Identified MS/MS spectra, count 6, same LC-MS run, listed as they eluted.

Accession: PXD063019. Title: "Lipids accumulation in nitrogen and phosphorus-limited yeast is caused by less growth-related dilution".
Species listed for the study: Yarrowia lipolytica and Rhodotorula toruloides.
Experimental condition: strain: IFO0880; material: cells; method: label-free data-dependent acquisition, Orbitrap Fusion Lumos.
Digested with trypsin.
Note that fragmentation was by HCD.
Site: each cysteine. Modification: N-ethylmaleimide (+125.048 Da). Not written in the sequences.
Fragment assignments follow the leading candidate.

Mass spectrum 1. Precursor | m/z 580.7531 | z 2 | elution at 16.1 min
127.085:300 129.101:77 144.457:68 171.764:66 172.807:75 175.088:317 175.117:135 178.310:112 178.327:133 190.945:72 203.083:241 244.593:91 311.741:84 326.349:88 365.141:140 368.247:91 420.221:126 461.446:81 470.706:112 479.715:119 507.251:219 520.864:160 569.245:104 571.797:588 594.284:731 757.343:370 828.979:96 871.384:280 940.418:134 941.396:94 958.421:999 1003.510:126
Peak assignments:
a2 175.088
y1 175.117
b2 203.083
y4 420.221
y9-H2O(2+) 470.706
y9(2+) 479.715
y5 507.251
y6 594.284
y7 757.343
y8 871.384
y9-H2O 940.418
y9-NH3 941.396
y9 958.421
Suggested sequence: AMSNYSSTSGR - near certain

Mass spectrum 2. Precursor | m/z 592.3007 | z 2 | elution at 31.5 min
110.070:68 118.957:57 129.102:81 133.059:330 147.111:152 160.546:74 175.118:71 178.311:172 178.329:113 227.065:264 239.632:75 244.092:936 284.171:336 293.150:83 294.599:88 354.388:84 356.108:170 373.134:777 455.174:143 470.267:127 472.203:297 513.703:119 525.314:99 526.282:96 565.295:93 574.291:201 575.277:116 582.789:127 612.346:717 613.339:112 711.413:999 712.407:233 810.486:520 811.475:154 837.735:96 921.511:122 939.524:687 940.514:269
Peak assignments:
Imm-H 110.070
y1-H2O 129.102
y1 147.111
b2-NH3 227.065
b2 244.092
y2 284.171
b3-NH3 356.108
b3 373.134
b4-NH3 455.174
y8(2+) 470.267
b4 472.203
y4 525.314
y5 612.346
y6 711.413
y7 810.486
y8-H2O 921.511
y8 939.524
Suggested sequence: DQEVVSLQHK as its M+1 isotope - very likely

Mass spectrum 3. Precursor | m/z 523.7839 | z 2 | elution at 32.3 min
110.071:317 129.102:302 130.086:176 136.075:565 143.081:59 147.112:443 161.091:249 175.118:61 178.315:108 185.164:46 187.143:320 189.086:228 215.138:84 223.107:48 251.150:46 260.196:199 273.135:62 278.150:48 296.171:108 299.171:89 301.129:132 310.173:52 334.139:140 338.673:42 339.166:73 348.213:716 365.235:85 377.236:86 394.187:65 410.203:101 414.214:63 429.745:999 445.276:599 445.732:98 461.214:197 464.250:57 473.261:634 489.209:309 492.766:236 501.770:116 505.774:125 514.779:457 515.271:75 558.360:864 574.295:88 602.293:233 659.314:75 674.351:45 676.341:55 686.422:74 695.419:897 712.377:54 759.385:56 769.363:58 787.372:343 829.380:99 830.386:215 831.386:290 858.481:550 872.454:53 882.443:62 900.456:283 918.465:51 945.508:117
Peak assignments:
Imm-H 110.071
y1-H2O 129.102
y1-NH3 130.086
Imm-Y 136.075
y1 147.112
a2 161.091
b2 189.086
int(HL) 251.150
y2 260.196
int(YH-CO) 273.135
int(LGQ) 299.171
int(YH) 301.129
b3-H2O 334.139
y6(2+) 348.213
b7(2+) 394.187
int(YHL) 414.214
y7(2+) 429.745
y4 445.276
a4 461.214
y8(2+) 473.261
b4 489.209
prec-H2O(2+) 514.779
prec-NH3(2+) 515.271
y5 558.360
a5 574.295
b5 602.293
b6 659.314
y6 695.419
b7-H2O 769.363
b7 787.372
y7 858.481
b8-H2O 882.443
b8 900.456
y8 945.508
Suggested sequence: TSYHLGQLK - near certain

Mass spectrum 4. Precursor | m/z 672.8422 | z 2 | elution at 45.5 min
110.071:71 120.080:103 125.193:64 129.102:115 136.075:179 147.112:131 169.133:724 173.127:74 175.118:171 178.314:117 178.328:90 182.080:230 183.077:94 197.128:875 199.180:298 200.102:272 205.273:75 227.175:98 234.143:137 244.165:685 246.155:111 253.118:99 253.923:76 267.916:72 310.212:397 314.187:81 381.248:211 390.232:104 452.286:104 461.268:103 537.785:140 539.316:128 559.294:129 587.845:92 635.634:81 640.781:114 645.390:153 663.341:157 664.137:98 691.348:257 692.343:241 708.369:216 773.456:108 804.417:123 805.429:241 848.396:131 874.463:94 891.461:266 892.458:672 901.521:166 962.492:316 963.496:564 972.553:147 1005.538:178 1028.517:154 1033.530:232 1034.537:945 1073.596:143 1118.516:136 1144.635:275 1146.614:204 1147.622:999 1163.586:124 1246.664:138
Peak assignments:
Imm-H 110.071
Imm-Y 136.075
y1 182.080
a2 199.180
b2 227.175
y2 253.118
b10-H2O(2+) 537.785
b6-NH3 691.348
b6 708.369
b7 805.429
b8 892.458
b9 1005.538
y10 1118.516
b11 1163.586
Suggested sequence: LIESHQPSISAY - near certain

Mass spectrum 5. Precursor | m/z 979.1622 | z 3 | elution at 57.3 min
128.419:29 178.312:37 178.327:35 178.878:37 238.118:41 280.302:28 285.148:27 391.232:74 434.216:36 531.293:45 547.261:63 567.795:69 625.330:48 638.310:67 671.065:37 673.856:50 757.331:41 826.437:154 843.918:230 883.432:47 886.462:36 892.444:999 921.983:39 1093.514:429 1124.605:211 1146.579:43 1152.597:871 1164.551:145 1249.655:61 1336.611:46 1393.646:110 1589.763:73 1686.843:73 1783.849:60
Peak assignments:
int(PPPV) 391.232
y4 434.216
y11(2+) 547.261
b12-H2O(2+) 567.795
b13(2+) 625.330
y6 638.310
b14(2+) 673.856
b8 826.437
y18(2+) 843.918
y19-H2O(2+) 883.432
b19(2+) 886.462
y19(2+) 892.444
b20(2+) 921.983
y11 1093.514
a12 1124.605
y25-H2O(2+) 1146.579
b12 1152.597
y12 1164.551
b13 1249.655
y14 1336.611
y15 1393.646
y17 1589.763
y18 1686.843
Suggested sequence: RSPSTPVTPASAPPPVGTAAPGSVDGFTGEK - very likely

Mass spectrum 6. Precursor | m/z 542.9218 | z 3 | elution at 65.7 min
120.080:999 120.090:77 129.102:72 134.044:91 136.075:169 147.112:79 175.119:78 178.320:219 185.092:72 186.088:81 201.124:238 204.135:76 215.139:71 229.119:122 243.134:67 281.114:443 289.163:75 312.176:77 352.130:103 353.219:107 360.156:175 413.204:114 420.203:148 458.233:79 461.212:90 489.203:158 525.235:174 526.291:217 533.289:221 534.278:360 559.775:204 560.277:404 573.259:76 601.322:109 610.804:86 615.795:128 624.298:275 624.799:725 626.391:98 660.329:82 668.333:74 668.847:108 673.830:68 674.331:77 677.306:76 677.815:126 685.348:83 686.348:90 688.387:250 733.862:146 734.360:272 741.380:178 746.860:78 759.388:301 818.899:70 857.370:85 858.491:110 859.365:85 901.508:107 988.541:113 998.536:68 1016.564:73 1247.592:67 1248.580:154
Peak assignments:
Imm-F 120.080
y1 134.044
y2 281.114
int(PFD) 360.156
int(PFDE) 489.203
b11(2+) 559.775
b6 601.322
b12(2+) 624.298
b13(2+) 673.830
b13(2+) M+1 674.331
b8-H2O 741.380
b8 759.388
b12 1247.592
Suggested sequence: AAHHAISAPFDEVFD - very likely